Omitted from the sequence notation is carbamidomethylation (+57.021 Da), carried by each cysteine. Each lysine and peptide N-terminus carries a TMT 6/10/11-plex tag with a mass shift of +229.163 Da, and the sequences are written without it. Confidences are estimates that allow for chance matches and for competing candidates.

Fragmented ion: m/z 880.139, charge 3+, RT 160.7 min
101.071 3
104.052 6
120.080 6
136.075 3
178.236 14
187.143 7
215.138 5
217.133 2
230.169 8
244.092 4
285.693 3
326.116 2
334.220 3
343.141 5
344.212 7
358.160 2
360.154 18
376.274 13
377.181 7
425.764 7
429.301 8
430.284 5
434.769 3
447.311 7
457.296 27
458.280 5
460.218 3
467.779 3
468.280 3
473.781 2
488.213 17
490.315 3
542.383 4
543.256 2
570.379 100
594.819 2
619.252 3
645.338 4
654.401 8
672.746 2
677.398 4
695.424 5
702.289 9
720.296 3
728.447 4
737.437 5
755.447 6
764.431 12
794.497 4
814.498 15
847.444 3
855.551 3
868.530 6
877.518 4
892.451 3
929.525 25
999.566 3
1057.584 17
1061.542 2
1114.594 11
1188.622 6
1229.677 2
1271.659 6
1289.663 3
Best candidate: DIPVTIMDVFDQSALSTEAK
Probability correct: 99%
Calculated mass: 2637.3977 Da
Share of listed intensity explained: 28%
Source protein: Maspardin (SPG21, A0ABI7YJG1)
Location: 226-245
Taxon: Felis catus
Precursor neutral mass: 2637.395 Da
Stretches of unproven order: D1-I2, P3-V4, V9-A14, T17-E18
Peak annotations: 101.07 (immonium Q); 104.05 (immonium M); 120.08 (immonium F); 230.17 (cleaved tag); 360.15 (internal IMD); 376.27 (y1); 429.30 (y2-H2O); 430.28 (a2); 447.31 (y2); 458.28 (b2); 654.40 (b4); 677.40 (y4); 737.44 (b5-H2O); 755.45 (b5); 764.43 (y5); 868.53 (b6); 877.52 (y6); 999.57 (b7); 1114.59 (b8)

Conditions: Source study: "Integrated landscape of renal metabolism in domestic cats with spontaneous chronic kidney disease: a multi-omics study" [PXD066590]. Organism(s): Felis catus. Conditions of this sample: material: kidney cortex. Proteolysis was carried out with trypsin. The instrument in this experiment was Orbitrap Fusion Lumos.